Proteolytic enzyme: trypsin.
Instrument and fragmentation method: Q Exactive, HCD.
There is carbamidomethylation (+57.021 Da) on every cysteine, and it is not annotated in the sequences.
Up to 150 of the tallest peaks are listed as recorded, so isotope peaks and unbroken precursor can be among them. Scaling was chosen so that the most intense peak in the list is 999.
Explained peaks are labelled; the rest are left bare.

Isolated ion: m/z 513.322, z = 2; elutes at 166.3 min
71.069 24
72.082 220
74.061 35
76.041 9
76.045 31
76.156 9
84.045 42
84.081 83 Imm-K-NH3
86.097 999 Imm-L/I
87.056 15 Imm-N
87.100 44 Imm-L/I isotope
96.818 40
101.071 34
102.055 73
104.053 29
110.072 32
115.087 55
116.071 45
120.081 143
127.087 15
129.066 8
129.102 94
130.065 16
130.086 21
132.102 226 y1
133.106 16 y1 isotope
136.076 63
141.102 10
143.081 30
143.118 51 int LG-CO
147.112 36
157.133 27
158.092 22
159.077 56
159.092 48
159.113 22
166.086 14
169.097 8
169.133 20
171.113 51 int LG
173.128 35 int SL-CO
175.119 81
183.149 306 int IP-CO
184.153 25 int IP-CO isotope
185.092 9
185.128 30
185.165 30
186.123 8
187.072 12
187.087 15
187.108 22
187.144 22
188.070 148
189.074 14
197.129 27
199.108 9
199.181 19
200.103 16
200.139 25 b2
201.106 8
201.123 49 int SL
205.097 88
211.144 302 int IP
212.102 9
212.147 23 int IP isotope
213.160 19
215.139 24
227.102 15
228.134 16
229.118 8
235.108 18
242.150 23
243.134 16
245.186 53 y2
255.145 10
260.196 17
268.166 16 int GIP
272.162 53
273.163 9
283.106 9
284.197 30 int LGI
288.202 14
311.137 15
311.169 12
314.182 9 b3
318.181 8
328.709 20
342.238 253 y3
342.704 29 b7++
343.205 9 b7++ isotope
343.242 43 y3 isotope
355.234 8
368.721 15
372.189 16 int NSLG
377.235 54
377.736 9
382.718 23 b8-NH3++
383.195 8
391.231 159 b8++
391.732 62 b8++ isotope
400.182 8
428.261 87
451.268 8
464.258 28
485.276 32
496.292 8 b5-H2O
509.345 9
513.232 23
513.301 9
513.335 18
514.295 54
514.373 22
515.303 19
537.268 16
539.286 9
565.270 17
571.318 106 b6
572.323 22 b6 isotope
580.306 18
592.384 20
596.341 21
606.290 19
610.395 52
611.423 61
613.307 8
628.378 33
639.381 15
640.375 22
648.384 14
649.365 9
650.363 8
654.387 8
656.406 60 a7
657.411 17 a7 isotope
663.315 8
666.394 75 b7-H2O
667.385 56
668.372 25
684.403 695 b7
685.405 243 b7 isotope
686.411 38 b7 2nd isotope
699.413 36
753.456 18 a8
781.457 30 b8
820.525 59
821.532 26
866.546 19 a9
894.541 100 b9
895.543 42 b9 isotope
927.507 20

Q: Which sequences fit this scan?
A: KANSLGIPII [high, 95%]

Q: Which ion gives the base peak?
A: Peak m/z 86.097 -> Imm-L/I: the immonium ion of leucine or isoleucine.

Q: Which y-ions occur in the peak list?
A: y1, y2 and y3.